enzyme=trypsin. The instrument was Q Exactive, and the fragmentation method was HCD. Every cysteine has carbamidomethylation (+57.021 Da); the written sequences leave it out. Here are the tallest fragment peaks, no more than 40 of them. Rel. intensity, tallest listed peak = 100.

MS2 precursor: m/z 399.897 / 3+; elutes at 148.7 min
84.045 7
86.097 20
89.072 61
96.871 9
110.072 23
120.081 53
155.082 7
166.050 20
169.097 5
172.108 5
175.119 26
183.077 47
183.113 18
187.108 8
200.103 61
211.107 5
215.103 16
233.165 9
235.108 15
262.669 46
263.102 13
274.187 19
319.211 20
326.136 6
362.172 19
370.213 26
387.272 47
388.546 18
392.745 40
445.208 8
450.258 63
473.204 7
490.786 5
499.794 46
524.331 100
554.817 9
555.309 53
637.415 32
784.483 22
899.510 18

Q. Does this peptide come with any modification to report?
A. No modification to report.

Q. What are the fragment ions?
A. 175.119 is y1, 274.187 is y2, 387.272 is y3, 524.331 is y4, 262.669 is y4^2, 637.415 is y5, 319.211 is y5^2, 784.483 is y6, 392.745 is y6^2, 899.510 is y7, 450.258 is y7^2, 499.794 is y8^2, 200.103 is b2, 490.786 is y8-H2O^2, 554.817 is y9-H2O^2, 555.309 is y9-NH3^2, 183.077 is b2-NH3, 172.108 is a2, 187.108 is internal VD-CO, 215.103 is internal VD, 235.108 is internal DF-CO, 263.102 is internal DF, 362.172 is internal VDF, 84.045 is imm(Q-NH3), 86.097 is imm(L/I), 110.072 is imm(H), 120.081 is imm(F)

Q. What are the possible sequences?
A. AQVDFIHLVR (prob. 0.99)

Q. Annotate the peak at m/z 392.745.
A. Identity of m/z 392.745: y6^2 - the last 6 residues (FIHLVR), charge 2+.

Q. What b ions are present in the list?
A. b2.